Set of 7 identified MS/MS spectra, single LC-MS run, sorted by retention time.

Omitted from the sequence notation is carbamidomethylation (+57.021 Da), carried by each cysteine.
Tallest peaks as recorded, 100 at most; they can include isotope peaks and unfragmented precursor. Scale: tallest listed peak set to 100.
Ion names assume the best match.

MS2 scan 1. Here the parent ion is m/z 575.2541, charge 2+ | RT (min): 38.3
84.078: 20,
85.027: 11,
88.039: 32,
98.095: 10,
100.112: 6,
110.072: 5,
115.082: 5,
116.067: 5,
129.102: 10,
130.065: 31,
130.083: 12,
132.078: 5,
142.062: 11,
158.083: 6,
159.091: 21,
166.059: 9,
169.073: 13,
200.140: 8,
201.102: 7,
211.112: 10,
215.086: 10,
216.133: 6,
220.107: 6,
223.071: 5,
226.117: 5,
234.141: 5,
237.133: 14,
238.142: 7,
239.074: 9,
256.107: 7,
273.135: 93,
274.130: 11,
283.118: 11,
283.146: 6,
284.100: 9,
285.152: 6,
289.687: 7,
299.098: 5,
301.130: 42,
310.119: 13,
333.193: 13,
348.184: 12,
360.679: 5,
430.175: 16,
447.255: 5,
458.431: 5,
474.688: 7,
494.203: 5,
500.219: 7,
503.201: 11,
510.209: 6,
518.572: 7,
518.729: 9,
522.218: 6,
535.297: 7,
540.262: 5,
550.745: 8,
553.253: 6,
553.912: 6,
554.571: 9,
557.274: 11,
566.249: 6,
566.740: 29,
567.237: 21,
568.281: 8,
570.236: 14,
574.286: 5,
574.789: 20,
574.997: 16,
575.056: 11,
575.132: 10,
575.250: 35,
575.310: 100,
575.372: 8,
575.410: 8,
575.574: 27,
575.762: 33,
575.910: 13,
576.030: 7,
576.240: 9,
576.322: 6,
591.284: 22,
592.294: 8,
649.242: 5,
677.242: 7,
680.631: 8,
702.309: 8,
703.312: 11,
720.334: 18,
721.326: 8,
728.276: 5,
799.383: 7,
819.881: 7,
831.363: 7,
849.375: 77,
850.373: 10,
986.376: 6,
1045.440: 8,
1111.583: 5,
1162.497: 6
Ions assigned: 333.193 y2 +WK; 591.284 y6; 720.334 y7 +E; 849.375 y8 +E; 301.130 b2 +NW; 430.175 b3 +E; 129.102 y1-H2O; 703.312 y7-NH3; 831.363 y8-H2O; 283.118 b2-H2O; 273.135 a2; 566.249 parent-H2O 2+; 566.740 parent-NH3 2+; 575.250 parent 2+; 159.091 W immonium; 567.237 parent-NH3 2+ 13C; 850.373 y8 13C
Likeliest peptide: NWEESGGGWK [0.90]
Protein match: Respiratory nitrate reductase subunit beta (narH, I3R9M8); Neutral mass: 1148.494 Da

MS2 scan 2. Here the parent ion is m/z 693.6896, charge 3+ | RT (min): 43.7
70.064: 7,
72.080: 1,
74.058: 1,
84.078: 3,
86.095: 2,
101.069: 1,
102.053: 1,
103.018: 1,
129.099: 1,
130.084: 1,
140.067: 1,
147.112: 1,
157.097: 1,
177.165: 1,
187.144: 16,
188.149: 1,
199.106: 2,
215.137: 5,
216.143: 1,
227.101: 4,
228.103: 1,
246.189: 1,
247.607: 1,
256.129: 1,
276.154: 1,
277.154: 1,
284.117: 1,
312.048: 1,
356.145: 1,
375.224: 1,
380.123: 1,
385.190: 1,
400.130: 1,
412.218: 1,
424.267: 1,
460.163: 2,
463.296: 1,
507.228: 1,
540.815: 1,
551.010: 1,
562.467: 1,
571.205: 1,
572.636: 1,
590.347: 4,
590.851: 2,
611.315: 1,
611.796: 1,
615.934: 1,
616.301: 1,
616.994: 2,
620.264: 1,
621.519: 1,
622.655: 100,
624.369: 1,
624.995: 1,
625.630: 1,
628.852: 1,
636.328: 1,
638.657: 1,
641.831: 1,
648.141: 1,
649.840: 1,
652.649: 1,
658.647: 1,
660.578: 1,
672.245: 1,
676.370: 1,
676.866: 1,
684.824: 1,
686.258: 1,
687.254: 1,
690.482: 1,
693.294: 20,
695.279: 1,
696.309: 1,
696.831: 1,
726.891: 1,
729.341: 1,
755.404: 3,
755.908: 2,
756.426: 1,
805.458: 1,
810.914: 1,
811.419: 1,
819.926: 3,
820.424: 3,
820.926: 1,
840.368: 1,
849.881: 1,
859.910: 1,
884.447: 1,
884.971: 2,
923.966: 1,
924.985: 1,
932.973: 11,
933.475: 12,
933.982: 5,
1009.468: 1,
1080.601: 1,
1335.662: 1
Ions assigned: 147.112 y1 +K; 276.154 y2 +E; 375.224 y3 +V; 756.426 y7; 540.815 y10 2+ +PAR; 590.347 y11 2+ +V; 676.370 y13 2+ +GD; 726.891 y14 2+ +T; 755.404 y15 2+ +G; 819.926 y16 2+ +E; 884.447 y17 2+ +E; 932.973 y18 2+ +P; 215.137 b2 +TI; 130.084 y1-NH3; 810.914 y16-H2O 2+; 811.419 y16-NH3 2+; 923.966 y18-H2O 2+; 187.144 a2; 356.145 internal PEE; 424.267 internal VPAR; 70.064 P immonium; 72.080 V immonium; 86.095 L/I immonium; 188.149 a2 13C; 216.143 b2 13C; 590.851 y11 2+ 13C; 676.866 y13 2+ 13C; 755.908 y15 2+ 13C; 820.424 y16 2+ 13C; 820.926 y16 2+ 13C2; 933.475 y18 2+ 13C; 933.982 y18 2+ 13C2
Likeliest peptide: TIPEEGTGDVPARPQGVVEK [0.90]
Protein match: 4Fe-4S dicluster domain-containing protein (hmoA, I3R6N9); Neutral mass: 2078.047 Da

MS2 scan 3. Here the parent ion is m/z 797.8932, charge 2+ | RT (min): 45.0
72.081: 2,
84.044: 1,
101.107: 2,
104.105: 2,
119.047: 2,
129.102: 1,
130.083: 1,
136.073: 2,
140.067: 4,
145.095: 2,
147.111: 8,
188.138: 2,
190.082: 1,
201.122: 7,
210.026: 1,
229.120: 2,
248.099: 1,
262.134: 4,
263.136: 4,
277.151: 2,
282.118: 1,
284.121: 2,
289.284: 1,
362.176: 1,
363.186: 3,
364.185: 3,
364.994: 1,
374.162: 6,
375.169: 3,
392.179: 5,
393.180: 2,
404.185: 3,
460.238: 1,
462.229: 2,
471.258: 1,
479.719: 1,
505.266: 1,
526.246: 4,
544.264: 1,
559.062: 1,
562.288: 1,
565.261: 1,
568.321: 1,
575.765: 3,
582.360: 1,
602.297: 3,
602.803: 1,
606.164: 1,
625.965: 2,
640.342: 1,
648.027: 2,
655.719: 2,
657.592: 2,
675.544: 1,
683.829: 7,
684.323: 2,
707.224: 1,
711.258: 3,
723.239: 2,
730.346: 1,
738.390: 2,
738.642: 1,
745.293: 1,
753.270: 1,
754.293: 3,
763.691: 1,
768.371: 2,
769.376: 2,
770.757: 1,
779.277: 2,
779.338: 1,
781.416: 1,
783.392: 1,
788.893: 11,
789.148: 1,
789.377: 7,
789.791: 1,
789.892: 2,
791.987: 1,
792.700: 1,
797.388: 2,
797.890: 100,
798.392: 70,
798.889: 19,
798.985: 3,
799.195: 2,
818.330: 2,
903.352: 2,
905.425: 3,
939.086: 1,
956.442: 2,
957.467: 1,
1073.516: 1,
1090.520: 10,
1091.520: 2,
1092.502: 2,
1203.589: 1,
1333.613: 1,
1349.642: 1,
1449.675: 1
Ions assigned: 147.111 y1 +K; 262.134 y2 +D; 363.186 y3 +T; 526.246 y4 +Y; 768.371 y6 +EL; 905.425 y7 +H; 1090.520 y9 +GQ; 1203.589 y10 +I; 602.297 y10 2+; 683.829 y11 2+ +Y; 229.120 b2 +EV; 392.179 b3 +Y; 505.266 b4 +I; 562.288 b5 +G; 956.442 b8 +QHE; 1333.613 b11 +LYT; 129.102 y1-H2O; 130.083 y1-NH3; 1349.642 y11-NH3; 374.162 b3-H2O; 544.264 b5-H2O; 201.122 a2; 364.185 a3; 788.893 parent-H2O 2+; 789.377 parent-NH3 2+; 263.136 internal VY; 277.151 internal YI; 462.229 internal YIGQ; 72.081 V immonium; 84.044 E-H2O immonium; 101.107 K immonium; 136.073 Y immonium; 393.180 b3 13C; 602.803 y10 2+ 13C; 1091.520 y9 13C
Likeliest peptide: EVYIGQHELYTDK [0.99]
Protein match: Copper-containing nitrite reductase (aniA, I3R6L2); Neutral mass: 1593.772 Da

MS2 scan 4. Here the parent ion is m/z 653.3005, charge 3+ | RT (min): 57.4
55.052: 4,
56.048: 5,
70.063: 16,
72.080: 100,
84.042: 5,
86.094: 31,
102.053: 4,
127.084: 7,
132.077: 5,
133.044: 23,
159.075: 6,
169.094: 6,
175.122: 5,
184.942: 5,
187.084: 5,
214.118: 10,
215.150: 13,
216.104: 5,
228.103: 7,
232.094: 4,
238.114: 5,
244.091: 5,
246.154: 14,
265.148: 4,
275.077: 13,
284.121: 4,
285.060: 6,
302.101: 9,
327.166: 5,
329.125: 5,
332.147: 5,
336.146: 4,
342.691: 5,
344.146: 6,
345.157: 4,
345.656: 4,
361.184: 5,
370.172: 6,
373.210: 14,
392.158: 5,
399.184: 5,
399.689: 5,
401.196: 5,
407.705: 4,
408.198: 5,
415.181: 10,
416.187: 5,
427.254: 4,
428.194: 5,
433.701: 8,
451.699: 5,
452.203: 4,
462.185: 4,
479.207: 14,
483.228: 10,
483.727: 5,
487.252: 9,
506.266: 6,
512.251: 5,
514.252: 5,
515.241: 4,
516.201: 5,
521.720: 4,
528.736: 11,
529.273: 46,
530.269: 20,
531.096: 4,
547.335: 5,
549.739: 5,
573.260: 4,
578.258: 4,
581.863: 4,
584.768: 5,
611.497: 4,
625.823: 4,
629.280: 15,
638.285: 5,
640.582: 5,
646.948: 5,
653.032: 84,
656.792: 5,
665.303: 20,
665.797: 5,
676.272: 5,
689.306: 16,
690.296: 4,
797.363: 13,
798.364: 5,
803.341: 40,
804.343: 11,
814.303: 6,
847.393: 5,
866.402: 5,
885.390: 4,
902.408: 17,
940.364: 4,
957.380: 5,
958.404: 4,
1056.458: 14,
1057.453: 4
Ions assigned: 175.122 y1 +R; 246.154 y2 +A; 361.184 y3 +D; 529.273 y5 +PA; 689.306 y6 +C; 345.157 y6 2+; 803.341 y7 +N; 902.408 y8 +V; 665.303 y12 2+; 344.146 b3 +VDE; 514.252 b5 +GL; 629.280 b6 +D; 797.363 b8 +PA; 957.380 b9 +C; 1056.458 b10 +V; 512.251 y5-NH3; 336.146 y6-H2O 2+; 885.390 y8-NH3; 656.792 y12-NH3 2+; 214.118 internal VN; 284.121 internal DPA; 302.101 internal DEG; 329.125 internal PAC; 415.181 internal DEGL; 428.194 internal PACV; 70.063 P immonium; 72.080 V immonium; 86.094 L/I immonium; 102.053 E immonium; 133.044 C(cam) immonium; 345.656 y6 2+ 13C; 416.187 internal DEGL 13C; 798.364 b8 13C; 804.343 y7 13C; 1057.453 b10 13C
Likeliest peptide: VDEGLDPACVVNCPADAR [0.99]
Protein match: 4Fe-4S dicluster domain-containing protein (hmoA, I3R6N9); Neutral mass: 1956.880 Da

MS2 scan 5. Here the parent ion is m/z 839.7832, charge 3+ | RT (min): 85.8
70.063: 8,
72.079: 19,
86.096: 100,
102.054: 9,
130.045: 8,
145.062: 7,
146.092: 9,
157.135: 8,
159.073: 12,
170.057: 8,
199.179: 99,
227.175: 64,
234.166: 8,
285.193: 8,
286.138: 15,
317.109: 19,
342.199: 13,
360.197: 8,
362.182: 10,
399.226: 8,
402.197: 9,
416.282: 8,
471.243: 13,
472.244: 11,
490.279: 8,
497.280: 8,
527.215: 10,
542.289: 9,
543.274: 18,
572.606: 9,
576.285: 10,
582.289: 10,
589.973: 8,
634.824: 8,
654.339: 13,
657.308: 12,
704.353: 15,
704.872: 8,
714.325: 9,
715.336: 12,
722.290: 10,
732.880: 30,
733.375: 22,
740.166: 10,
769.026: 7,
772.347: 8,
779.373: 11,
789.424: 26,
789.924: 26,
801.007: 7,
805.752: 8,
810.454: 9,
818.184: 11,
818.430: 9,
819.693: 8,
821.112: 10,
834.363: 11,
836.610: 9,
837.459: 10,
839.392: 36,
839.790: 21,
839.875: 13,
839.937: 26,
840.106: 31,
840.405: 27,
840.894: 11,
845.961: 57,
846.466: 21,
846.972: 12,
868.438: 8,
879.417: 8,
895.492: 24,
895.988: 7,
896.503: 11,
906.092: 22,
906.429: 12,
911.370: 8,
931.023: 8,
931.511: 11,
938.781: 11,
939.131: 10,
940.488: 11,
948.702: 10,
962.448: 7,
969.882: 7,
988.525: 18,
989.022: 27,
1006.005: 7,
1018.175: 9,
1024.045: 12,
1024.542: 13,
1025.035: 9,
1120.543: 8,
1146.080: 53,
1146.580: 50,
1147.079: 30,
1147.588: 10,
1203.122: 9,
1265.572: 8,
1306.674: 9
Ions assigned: 416.282 y4; 1306.674 y12; 704.353 y13 2+ +T; 732.880 y14 2+ +G; 789.424 y15 2+ +L; 845.961 y16 2+ +I; 895.492 y17 2+ +V; 931.023 y18 2+ +A; 988.525 y19 2+ +D; 1024.045 y20 2+ +A; 1146.080 y22 2+ +DE; 227.175 b2 +II; 342.199 b3 +D; 471.243 b4 +E; 542.289 b5 +A; 657.308 b6 +D; 940.488 b9 +AVI; 837.459 y16-NH3 2+; 1120.543 b22-H2O 2+; 199.179 a2; 286.138 internal DAV; 399.226 internal DAVI; 70.063 P immonium; 72.079 V immonium; 86.096 L/I immonium; 102.054 E immonium; 733.375 y14 2+ 13C; 789.924 y15 2+ 13C; 846.466 y16 2+ 13C; 846.972 y16 2+ 13C2; 895.988 y17 2+ 13C; 989.022 y19 2+ 13C; 1024.542 y20 2+ 13C; 1025.035 y20 2+ 13C2; 1146.580 y22 2+ 13C; 1147.079 y22 2+ 13C2; 1147.588 y22 2+ 13C3
Likeliest peptide: IIDEADAVILGTPVYHGSYSGVLK [0.99]
Protein match: FMN reductase (ssuE1, I3R8J6); Neutral mass: 2516.328 Da

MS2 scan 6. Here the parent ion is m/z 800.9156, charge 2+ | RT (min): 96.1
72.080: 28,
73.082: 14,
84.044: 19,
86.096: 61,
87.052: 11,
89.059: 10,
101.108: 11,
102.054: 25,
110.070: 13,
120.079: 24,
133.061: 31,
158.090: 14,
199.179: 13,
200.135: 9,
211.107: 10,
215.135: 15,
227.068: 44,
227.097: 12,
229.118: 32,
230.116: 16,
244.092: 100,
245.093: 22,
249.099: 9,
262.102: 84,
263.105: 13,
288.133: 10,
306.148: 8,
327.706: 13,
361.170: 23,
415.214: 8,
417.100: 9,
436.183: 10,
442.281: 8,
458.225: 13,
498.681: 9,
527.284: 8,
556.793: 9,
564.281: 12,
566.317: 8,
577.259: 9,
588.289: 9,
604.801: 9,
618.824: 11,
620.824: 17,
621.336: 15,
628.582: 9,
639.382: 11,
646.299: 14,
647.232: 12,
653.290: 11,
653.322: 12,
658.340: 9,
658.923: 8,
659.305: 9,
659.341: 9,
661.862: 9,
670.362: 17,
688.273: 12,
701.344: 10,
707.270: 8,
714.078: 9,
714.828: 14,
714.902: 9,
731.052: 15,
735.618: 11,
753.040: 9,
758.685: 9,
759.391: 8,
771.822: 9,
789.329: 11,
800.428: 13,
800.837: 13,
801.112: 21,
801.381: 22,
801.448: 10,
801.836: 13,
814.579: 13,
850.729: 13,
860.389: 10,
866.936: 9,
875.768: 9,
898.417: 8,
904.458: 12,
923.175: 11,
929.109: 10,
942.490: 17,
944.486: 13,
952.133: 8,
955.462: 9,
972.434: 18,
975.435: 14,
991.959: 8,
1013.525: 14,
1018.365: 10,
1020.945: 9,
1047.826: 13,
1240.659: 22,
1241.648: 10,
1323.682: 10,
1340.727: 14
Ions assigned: 133.061 y1 +N; 262.102 y2 +E; 361.170 y3 +V; 588.289 y5 +NL; 458.225 b5; 658.340 b7 +SL; 942.490 b10 +GNL; 1013.525 b11 +A; 1240.659 b13 +NL; 244.092 y2-H2O; 72.080 V immonium; 84.044 E-H2O immonium; 86.096 L/I immonium; 102.054 E immonium; 245.093 y2-H2O 13C; 263.105 y2 13C
Likeliest peptide: AGLTDSLGNLANLVEN [0.99]
Protein match: Activator of Hsp90 ATPase homologue 1/2-like C-terminal domain-containing protein (HFX_5202, I3R9X6); Neutral mass: 1599.817 Da

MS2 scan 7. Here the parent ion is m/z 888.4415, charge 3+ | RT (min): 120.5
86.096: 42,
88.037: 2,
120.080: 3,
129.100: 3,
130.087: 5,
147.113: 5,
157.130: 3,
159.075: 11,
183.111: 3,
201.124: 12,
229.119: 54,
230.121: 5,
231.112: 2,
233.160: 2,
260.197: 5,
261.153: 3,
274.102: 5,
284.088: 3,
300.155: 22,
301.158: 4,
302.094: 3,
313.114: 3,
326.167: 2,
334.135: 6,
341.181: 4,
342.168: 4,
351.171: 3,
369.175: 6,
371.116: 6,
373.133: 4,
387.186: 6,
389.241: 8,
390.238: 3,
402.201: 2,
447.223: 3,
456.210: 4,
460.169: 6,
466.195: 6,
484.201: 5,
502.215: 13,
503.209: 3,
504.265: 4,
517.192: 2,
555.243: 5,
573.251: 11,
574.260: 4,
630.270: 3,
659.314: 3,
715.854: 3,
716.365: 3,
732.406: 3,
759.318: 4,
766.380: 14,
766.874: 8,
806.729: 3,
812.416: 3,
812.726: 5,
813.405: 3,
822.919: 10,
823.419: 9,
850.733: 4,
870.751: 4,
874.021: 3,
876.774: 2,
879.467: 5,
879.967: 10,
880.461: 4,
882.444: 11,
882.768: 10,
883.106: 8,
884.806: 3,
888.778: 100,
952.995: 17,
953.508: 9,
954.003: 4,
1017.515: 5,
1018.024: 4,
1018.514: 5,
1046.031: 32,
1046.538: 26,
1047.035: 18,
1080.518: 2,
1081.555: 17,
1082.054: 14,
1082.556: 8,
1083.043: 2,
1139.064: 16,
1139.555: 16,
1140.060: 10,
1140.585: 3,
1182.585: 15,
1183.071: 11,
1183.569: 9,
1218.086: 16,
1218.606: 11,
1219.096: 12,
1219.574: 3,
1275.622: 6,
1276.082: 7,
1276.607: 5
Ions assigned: 147.113 y1 +K; 260.197 y2 +L; 389.241 y3 +E; 504.265 y4 +D; 659.314 y11 2+; 715.854 y12 2+ +L; 766.380 y13 2+ +T; 822.919 y14 2+ +I; 879.467 y15 2+ +L; 952.995 y16 2+ +F; 1017.515 y17 2+ +E; 1046.031 y18 2+ +G; 1081.555 y19 2+ +A; 1139.064 y20 2+ +D; 1182.585 y21 2+ +S; 1218.086 y22 2+ +A; 1275.622 y23 2+ +D; 229.119 b2 +LD; 300.155 b3 +A; 387.186 b4 +S; 502.215 b5 +D; 573.251 b6 +A; 630.270 b7 +G; 759.318 b8 +E; 1080.518 b20 2+; 130.087 y1-NH3; 369.175 b4-H2O; 484.201 b5-H2O; 555.243 b6-H2O; 201.124 a2; 882.444 parent-H2O 3+; 159.075 internal AS; 274.102 internal DAS; 373.133 internal DAGE; 447.223 internal GEFL; 86.096 L/I immonium; 120.080 F immonium; 230.121 b2 13C; 301.158 b3 13C; 574.260 b6 13C; 823.419 y14 2+ 13C; 879.967 y15 2+ 13C; 1018.024 y17 2+ 13C; 1046.538 y18 2+ 13C; 1047.035 y18 2+ 13C2; 1082.054 y19 2+ 13C; 1082.556 y19 2+ 13C2
Likeliest peptide: LDASDAGEFLITLGEQLRDDDELK [0.99]
Neutral mass: 2662.303 Da

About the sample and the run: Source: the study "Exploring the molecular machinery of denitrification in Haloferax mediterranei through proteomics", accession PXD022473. The sample was prepared from Haloferax mediterranei ATCC 33500. Sample details: strain: R-4 (ATCC 33500); material: membrane fraction (detergent micelles); genotype: wild type; treatment: anaerobic with 50 mM nitrate (denitrifying); time: 6 days anaerobic incubation; medium: 20% salt water with 0.5% yeast extract; extract: Triton X-100 solubilised membrane proteins; method: reversed-phase peptide LC, positive ESI QTOF, Auto MS/MS. Protein cleavage by trypsin. Peptides were fragmented with CID.